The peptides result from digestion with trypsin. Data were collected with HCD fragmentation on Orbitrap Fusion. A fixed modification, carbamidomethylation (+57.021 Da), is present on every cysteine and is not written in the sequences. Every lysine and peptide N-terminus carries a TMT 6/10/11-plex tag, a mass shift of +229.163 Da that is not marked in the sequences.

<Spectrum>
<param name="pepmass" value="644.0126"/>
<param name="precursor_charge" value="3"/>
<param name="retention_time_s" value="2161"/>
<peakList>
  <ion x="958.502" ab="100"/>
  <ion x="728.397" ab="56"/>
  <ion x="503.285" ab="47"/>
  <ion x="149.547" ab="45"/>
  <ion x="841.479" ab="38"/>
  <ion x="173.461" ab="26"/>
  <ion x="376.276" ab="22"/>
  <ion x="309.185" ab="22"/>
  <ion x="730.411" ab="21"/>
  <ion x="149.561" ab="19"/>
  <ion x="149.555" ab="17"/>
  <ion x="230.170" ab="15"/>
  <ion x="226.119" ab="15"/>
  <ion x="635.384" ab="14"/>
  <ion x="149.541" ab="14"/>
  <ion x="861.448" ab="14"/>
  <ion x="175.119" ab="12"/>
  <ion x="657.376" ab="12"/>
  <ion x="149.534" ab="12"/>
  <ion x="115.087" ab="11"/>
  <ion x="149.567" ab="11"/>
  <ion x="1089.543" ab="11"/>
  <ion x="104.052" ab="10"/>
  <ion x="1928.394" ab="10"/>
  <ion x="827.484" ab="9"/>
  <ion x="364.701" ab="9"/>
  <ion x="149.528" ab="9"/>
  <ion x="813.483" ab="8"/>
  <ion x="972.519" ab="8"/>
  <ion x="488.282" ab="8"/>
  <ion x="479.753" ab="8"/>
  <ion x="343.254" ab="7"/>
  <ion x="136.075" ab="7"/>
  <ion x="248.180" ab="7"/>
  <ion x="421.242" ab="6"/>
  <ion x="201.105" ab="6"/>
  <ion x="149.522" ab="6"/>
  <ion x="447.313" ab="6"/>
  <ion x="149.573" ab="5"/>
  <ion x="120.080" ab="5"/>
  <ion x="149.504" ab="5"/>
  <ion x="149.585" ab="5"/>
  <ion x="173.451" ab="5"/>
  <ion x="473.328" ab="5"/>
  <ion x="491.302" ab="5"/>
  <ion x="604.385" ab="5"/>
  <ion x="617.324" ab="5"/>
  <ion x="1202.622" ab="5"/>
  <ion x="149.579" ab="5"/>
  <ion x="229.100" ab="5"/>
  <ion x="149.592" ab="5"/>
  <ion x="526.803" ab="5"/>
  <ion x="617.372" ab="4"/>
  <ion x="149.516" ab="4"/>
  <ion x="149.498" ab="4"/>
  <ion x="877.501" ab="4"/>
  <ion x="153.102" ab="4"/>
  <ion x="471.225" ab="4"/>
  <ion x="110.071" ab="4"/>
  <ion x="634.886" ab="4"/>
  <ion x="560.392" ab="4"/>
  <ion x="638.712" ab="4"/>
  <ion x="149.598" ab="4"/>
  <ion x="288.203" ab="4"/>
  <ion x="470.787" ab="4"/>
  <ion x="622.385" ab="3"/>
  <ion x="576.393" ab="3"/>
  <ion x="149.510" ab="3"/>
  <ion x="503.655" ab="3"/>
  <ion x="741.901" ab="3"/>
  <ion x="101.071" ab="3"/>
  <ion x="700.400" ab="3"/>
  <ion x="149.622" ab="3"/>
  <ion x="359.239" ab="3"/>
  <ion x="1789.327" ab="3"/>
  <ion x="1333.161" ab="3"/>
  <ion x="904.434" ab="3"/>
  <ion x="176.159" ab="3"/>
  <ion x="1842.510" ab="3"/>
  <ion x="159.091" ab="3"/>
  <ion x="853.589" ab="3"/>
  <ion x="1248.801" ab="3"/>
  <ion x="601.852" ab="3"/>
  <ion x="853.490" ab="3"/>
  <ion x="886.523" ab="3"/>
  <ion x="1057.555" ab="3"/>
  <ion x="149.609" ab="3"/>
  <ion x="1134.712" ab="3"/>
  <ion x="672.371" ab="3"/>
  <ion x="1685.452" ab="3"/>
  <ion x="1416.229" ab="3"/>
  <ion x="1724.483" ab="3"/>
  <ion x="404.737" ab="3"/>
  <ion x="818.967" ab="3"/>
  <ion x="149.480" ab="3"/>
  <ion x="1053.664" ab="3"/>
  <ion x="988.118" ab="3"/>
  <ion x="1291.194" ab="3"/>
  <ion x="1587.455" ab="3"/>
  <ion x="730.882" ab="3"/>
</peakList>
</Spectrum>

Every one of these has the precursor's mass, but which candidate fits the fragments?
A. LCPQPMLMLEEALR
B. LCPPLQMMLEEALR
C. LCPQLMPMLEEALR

C fits best. Matched b and y ions by option: 11 for A, 9 for B and 16 for C.

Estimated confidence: near certain
Ions assigned: 101.071: immonium Q, 104.052: immonium M, 175.119: y(1), 230.170: whole tag, 288.203: y(2), 343.254: b(1), 359.239: y(3), 471.225: int(PMLE), 479.753: y(8)++, 488.282: y(4), 503.285: b(2), 617.324: y(5), 700.400: a(4), 728.397: b(4), 730.411: y(6), 813.483: a(5), 841.479: b(5), 861.448: y(7), 958.502: y(8), 972.519: b(6), 1089.543: y(9), 1202.622: y(10)